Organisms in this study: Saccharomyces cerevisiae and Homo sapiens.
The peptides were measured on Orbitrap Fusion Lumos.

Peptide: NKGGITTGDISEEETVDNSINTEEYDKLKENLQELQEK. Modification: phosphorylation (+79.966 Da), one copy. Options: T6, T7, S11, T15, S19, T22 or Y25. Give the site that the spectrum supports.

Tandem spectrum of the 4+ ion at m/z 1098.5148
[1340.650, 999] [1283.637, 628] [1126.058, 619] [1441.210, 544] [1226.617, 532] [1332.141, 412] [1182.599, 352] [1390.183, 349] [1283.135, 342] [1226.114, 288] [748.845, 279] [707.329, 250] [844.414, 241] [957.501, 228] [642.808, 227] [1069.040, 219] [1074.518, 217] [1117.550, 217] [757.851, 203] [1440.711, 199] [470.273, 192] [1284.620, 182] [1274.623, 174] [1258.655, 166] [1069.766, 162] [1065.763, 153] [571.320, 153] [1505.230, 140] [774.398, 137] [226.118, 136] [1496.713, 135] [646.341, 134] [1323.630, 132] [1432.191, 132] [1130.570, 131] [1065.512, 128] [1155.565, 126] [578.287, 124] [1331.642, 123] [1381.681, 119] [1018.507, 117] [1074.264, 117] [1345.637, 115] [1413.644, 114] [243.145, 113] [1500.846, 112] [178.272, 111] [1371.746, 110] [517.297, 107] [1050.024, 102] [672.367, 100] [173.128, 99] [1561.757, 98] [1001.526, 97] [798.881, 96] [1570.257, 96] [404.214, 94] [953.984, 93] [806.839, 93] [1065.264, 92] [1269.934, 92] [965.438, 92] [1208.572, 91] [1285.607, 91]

It is S11, and not T7, that fits b7 at 672.367, b9 at 844.414 and b10 at 957.501. Compatible with y24(2+) at 1440.711 and y25(2+) at 1505.230: S11. Not compatible: T15. Looking at b6 at 571.320, b9 at 844.414 and b10 at 957.501, the match is with S11, not with T6. site: S11 | peptide: NKGGITTGDIS(ph)EEETVDNSINTEEYDKLKENLQELQEK.

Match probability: 99%
Identified fragments: 404.214 -> y3 +QEK, 517.297 -> y4 +L, 646.341 -> y5 +E, 774.398 -> y6 +Q, 1001.526 -> y8 +NL, 1130.570 -> y9 +E, 1258.655 -> y10 +K, 1371.746 -> y11 +L, 953.984 -> y15(2+), 1018.507 -> y16(2+) +E, 1069.040 -> y17(2+) +T, 1126.058 -> y18(2+) +N, 1182.599 -> y19(2+) +I, 1226.114 -> y20(2+) +S, 1283.135 -> y21(2+) +N, 1340.650 -> y22(2+) +D, 1390.183 -> y23(2+) +V, 1440.711 -> y24(2+) +T, 1505.230 -> y25(2+) +E, 243.145 -> b2 +NK, 470.273 -> b5 +GGI, 571.320 -> b6 +T, 672.367 -> b7 +T, 844.414 -> b9 +GD, 957.501 -> b10 +I, 806.839 -> b15(2+), 1117.550 -> y18-NH3(2+), 1274.623 -> y21-NH3(2+), 1331.642 -> y22-H2O(2+), 1332.141 -> y22-NH3(2+), 1381.681 -> y23-NH3(2+), 1432.191 -> y24-NH3(2+), 1496.713 -> y25-NH3(2+), 226.118 -> b2-NH3, 1155.565 -> b12-H3PO4, 578.287 -> b12-H3PO4(2+), 642.808 -> b13-H3PO4(2+), 1413.644 -> b14-H3PO4, 707.329 -> b14-H3PO4(2+), 757.851 -> b15-H3PO4(2+), 965.438 -> b19-H3PO4(2+), 1226.617 -> y20(2+) iso1, 1283.637 -> y21(2+) iso1, 1441.210 -> y24(2+) iso1